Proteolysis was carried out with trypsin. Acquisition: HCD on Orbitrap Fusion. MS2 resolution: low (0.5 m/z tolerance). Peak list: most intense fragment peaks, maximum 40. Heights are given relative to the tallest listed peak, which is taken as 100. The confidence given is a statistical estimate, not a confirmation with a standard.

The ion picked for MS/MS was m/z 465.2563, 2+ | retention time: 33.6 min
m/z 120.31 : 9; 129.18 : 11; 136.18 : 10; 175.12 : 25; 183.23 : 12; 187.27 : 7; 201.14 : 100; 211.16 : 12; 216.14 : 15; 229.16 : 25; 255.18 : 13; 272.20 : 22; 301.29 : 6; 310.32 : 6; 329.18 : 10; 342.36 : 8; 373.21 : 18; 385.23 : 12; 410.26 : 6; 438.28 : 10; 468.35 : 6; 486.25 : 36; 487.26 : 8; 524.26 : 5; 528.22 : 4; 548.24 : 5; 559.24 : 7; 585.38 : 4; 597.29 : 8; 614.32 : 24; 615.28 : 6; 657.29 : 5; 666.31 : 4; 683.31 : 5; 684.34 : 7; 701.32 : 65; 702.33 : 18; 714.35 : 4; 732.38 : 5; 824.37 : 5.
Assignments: 175.12 [y1] | 272.20 [y2] | 373.21 [y3] | 486.25 [y4] | 614.32 [y5] | 701.32 [y6] | 229.16 [b2] | 255.18 [y2-NH3] | 468.35 [y4-H2O] | 597.29 [y5-NH3] | 683.31 [y6-H2O] | 684.34 [y6-NH3] | 342.36 [y6-H2O 2+] | 211.16 [b2-H2O] | 201.14 [a2] | 487.26 [y4 isotope] | 615.28 [y5 isotope] | 702.33 [y6 isotope]
Top hit: DLSQLTPR
Confidence: almost certain, 99%
Chemical formula: C39H68N12O14 | Monoisotopic mass: 928.4978 Da | Matched intensity: 72% | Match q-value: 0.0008 | Order not shown by the fragments: D1-L2